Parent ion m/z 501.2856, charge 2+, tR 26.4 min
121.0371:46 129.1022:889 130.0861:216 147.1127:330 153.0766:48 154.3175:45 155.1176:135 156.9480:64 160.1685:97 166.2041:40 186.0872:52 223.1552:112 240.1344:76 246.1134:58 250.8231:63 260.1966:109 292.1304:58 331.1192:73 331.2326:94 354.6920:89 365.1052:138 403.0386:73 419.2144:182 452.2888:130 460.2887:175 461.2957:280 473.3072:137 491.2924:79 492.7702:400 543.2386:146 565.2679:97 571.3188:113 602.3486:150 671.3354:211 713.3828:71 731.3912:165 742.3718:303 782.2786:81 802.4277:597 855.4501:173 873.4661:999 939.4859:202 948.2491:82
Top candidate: KAAEEAAALK (99%)
Molecular formula: C43H76N12O15; Calculated monoisotopic mass: 1000.5553 Da; Explained intensity: 63%; Cleavages seen: 8 of 9; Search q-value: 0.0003; Taxon: Candida albicans; Residues the ladder does not order: none
Peak annotations:
  129.1022 y1-H2O
  130.0861 y1-NH3
  147.1127 y1
  260.1966 y2
  331.2326 y3
  473.3072 y5
  492.7702 parent-NH3++
  602.3486 y6
  671.3354 b7
  713.3828 y7-H2O
  731.3912 y7
  742.3718 b8
  802.4277 y8
  855.4501 b9
  873.4661 y9

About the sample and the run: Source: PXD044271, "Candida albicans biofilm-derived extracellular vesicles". Sample origin: Candida albicans. The sample: strain: SC5314; material: biofilm-derived extracellular vesicles; medium: RPMI 1640 with HEPES; time: 48 h biofilm growth. Digestion protease: trypsin. Acquisition instrument: Q Exactive HF.